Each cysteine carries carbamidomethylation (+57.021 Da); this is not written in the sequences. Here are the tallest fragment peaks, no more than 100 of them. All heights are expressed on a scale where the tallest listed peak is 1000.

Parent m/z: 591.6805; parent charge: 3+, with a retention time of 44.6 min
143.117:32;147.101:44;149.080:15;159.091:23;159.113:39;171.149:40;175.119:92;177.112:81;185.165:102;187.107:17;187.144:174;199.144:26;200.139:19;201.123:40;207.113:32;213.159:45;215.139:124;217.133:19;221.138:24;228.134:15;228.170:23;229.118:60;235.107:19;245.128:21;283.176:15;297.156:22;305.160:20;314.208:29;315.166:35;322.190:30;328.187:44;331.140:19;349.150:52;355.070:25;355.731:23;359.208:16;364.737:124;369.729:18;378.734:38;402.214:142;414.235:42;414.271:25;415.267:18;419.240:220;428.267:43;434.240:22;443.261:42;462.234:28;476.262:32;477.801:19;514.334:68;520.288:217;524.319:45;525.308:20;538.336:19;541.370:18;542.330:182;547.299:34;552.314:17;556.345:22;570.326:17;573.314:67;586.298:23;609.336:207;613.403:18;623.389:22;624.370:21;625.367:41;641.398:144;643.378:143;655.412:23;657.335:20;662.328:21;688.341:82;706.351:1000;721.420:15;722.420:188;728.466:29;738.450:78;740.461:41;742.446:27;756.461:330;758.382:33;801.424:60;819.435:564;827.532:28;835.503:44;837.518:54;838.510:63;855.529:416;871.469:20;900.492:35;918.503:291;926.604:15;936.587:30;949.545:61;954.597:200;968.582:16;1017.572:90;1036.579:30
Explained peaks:
| m/z | ion |
|---|---|
| 175.119 | y1 +R |
| 322.190 | y2 +F |
| 419.240 | y3 +P |
| 520.288 | y4 +T |
| 706.351 | y6 +DA |
| 819.435 | y7 +I |
| 918.503 | y8 +V |
| 1017.572 | y9 +V |
| 215.139 | b2 +TL |
| 314.208 | b3 +V |
| 556.345 | b5 +KN |
| 643.378 | b6 +S |
| 756.461 | b7 +I |
| 378.734 | b7 2+ |
| 855.529 | b8 +V |
| 428.267 | b8 2+ |
| 954.597 | b9 +V |
| 477.801 | b9 2+ |
| 305.160 | y2-NH3 |
| 402.214 | y3-NH3 |
| 573.314 | y5-H2O |
| 688.341 | y6-H2O |
| 801.424 | y7-H2O |
| 900.492 | y8-H2O |
| 538.336 | b5-H2O |
| 625.367 | b6-H2O |
| 738.450 | b7-H2O |
| 369.729 | b7-H2O 2+ |
| 837.518 | b8-H2O |
| 838.510 | b8-NH3 |
| 936.587 | b9-H2O |
| 187.144 | a2 |
| 728.466 | a7 |
| 827.532 | a8 |
| 926.604 | a9 |
| 171.149 | int. VV-CO |
| 185.165 | int. LV-CO |
| 199.144 | int. VV |
| 201.123 | int. SI |
| 213.159 | int. LV |
| 217.133 | int. PF-CO |
| 228.170 | int. VK |
| 229.118 | int. ID |
| 245.128 | int. PF |
| 297.156 | int. NSI-H2O |
| 315.166 | int. NSI |
| 328.187 | int. VID |
| 414.235 | int. NSIV |
| 443.261 | int. KNSI |
Ranked matches:
1) TLVKNSIVVIDATPFR 0.99
Mods: none | Formula: C81H137N21O23 | Monoisotopic mass: 1772.0196 Da | Precursor error: +0.0 ppm | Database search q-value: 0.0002 | Observed mass: 1772.020 Da | Residues whose order the peaks leave open: T1-L2, K4-N5, D11-A12
Likely interfering peptide: FSNLLGTIYR/2 at m/z 592.33, with b2 235.107, b3 349.150, b4 462.234, y4 552.314, y5 609.336, y6 722.420, y7 835.503, y8 949.545, y9 1036.579

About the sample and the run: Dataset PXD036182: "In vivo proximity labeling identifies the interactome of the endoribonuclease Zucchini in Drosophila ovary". The sample originates from Drosophila melanogaster. TurboID proximity labeling in Drosophila ovaries was used to map the proximal proteome of the piRNA biogenesis endoribonuclease Zucchini (Zuc). Biotinylated peptides from ovaries expressing Zuc-TurboID were compared with a control TurboID construct, here a nuclear export signal (NES) TurboID. Sample conditions: material: ovary; extract: streptavidin-enriched biotinylated peptides. enzyme=trypsin. Spectra were acquired by HCD fragmentation; the instrument was Orbitrap Eclipse.